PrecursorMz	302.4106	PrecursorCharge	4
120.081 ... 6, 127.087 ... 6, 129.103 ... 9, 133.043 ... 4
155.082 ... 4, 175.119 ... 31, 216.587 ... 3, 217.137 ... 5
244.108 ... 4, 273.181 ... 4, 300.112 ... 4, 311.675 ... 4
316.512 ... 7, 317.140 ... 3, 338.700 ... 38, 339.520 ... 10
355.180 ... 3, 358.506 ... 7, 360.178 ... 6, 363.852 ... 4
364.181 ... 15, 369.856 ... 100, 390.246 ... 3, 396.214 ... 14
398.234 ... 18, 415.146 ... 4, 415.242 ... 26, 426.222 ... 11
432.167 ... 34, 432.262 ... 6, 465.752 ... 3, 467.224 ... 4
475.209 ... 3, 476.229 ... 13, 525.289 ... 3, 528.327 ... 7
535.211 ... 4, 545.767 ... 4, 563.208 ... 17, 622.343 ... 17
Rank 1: VC(cam)RDMITRR, firm
PTMs: carbamidomethylation on C2; Error: +1.0 ppm; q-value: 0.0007; Measured neutral mass: 1205.613 Da; Residues whose order the peaks leave open: I6-R8
Fragment annotation:
120.081 ... 6 [?], 127.087 ... 6 [?], 129.103 ... 9 [?], 133.043 ... 4 [imm(C(cam))]
155.082 ... 4 [?], 175.119 ... 31 [y1], 216.587 ... 3 [?], 217.137 ... 5 [?]
244.108 ... 4 [?], 273.181 ... 4 [y4++], 300.112 ... 4 [?], 311.675 ... 4 [?]
316.512 ... 7 [y7+++], 317.140 ... 3 [internal C(cam)R], 338.700 ... 38 [y5++], 339.520 ... 10 [?]
355.180 ... 3 [?], 358.506 ... 7 [?], 360.178 ... 6 [?], 363.852 ... 4 [?]
364.181 ... 15 [?], 369.856 ... 100 [y8+++], 390.246 ... 3 [?], 396.214 ... 14 [y6++]
398.234 ... 18 [?], 415.146 ... 4 [?], 415.242 ... 26 [y3-NH3], 426.222 ... 11 [?]
432.167 ... 34 [internal C(cam)RD], 432.262 ... 6 [?], 465.752 ... 3 [y7-NH3++], 467.224 ... 4 [?]
475.209 ... 3 [?], 476.229 ... 13 [?], 525.289 ... 3 [?], 528.327 ... 7 [y4-NH3]
535.211 ... 4 [?], 545.767 ... 4 [y8-NH3++], 563.208 ... 17 [internal C(cam)RDM], 622.343 ... 17 [?]

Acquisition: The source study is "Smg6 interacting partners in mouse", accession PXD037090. Sample: Mus musculus. Conditions of this sample: material: testis lysate; treatment: immunoprecipitation with anti-SMG6. The proteins underwent trypsin digestion. The spectra come from LTQ Orbitrap Elite, and fragmentation was by HCD.